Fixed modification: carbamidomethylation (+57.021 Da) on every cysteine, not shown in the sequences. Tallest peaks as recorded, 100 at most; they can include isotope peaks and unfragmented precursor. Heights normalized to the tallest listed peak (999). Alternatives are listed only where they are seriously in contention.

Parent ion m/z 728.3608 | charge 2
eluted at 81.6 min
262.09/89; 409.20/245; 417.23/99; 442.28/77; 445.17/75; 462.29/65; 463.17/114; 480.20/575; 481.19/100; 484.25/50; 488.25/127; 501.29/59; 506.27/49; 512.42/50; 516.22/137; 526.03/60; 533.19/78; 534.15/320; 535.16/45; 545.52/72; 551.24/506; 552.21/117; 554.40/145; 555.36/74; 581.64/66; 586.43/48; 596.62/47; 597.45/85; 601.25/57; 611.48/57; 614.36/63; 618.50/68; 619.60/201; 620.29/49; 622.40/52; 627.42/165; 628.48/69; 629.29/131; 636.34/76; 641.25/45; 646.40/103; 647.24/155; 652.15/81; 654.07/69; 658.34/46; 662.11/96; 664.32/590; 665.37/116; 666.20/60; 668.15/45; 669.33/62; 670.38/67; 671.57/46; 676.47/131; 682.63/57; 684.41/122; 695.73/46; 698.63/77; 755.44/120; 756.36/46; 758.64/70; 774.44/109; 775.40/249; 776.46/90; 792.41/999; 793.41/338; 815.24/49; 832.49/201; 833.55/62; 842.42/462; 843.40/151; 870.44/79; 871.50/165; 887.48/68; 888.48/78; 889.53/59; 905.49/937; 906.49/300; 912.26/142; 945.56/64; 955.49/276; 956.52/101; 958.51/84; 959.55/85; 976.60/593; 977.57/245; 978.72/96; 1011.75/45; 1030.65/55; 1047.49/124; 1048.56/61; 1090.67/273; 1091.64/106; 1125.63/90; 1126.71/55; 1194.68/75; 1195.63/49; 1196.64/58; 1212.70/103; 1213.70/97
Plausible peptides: {"NSYNAIQ(+0.98)LAAFDK": "80%", "N(+0.98)SYNAIQLAAFDK": "10%"}
These differ only in where the modification sits.
Organism: Mesomycoplasma hyopneumoniae
Matched peaks (best match):
| m/z | ion |
|---|---|
| 262.09 | y2 |
| 409.20 | y3 |
| 463.17 | y4-NH3 |
| 480.20 | y4 |
| 481.19 | y4 iso1 |
| 551.24 | y5 |
| 552.21 | y5 iso1 |
| 646.40 | y6-H2O |
| 664.32 | y6 |
| 665.37 | y6 iso1 |
| 775.40 | y7-H2O or b7-NH3 |
| 792.41 | b7 |
| 793.41 | y7 |
| 887.48 | b8-H2O |
| 905.49 | b8 |
| 906.49 | y8 |
| 958.51 | b9-H2O |
| 959.55 | y9-H2O |
| 976.60 | b9 |
| 977.57 | y9 |
| 978.72 | y9 iso1 |
| 1047.49 | b10 |
| 1048.56 | b10 iso1 |
| 1194.68 | b11 |
| 1195.63 | b11 iso1 |

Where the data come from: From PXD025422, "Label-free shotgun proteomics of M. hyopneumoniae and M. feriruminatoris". Organisms in this study: Mesomycoplasma hyopneumoniae 232 and Mycoplasma feriruminatoris. Recorded for this sample: strain: 232; material: cells; medium: Hayflick medium without glucose with 0.5% sodium pyruvate; time: 48 h growth. Digestion protease: trypsin. These are CID spectra acquired on LTQ Orbitrap Velos. The fragment scans are low resolution (about ±0.5 m/z).